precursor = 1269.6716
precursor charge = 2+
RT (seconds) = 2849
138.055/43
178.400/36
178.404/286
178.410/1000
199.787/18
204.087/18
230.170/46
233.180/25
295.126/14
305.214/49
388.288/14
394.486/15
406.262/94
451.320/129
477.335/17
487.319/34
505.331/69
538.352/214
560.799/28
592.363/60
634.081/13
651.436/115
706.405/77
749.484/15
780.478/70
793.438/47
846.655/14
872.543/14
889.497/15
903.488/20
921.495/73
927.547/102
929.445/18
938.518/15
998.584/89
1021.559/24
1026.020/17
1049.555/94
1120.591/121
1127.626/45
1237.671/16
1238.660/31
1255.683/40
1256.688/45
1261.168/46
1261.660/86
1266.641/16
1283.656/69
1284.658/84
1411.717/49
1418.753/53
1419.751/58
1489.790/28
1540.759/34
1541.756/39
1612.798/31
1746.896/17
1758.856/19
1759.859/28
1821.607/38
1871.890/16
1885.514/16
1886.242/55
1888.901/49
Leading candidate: [TMTpro]-TVSNSQQAYQEAFEISK[TMTpro] (0.99)
Chemical formula: C99[13C]14H178N24[15N]4O37 | Precursor mass error: +1.1 ppm | Bond coverage: 16 of 16 | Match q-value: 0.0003 | Species: Homo sapiens | Neutral mass: 2537.329 Da | Order not shown by the fragments: none
Peak identities:
mz,ion
305.214,cleaved tag
406.262,b1
451.320,y1
477.335,a2
487.319,b2-H2O
505.331,b2
538.352,y2
592.363,b3
651.436,y3
706.405,b4
780.478,y4
793.438,b5
903.488,b6-H2O
921.495,b6
927.547,y5
998.584,y6
1021.559,a7
1049.555,b7
1120.591,b8
1127.626,y7
1237.671,y8-H2O
1238.660,y8-NH3
1255.683,y8
1256.688,y8 iso1
1261.168,precursor-NH3++
1261.660,precursor-NH3++ iso1
1283.656,b9
1284.658,b9 iso1
1411.717,b10
1418.753,y9
1419.751,y9 iso1
1489.790,y10
1540.759,b11
1541.756,b11 iso1
1758.856,b13
1759.859,b13 iso1

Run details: Origin (species): Homo sapiens. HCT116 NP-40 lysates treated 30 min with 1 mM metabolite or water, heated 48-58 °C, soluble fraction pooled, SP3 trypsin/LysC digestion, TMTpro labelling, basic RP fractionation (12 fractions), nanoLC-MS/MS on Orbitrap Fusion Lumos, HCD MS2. Recorded for this sample: strain: HCT116; material: cell lysate; extract: soluble fraction after 48-58 °C heat gradient; multiplexed treatments: water control, O-acetyl-ADP-ribose, ADP-ribose, nicotinamide, NAD, AMP (1 mM each). Proteins were proteolysed with trypsin. Spectra were acquired by HCD fragmentation; the instrument was Orbitrap Fusion Lumos.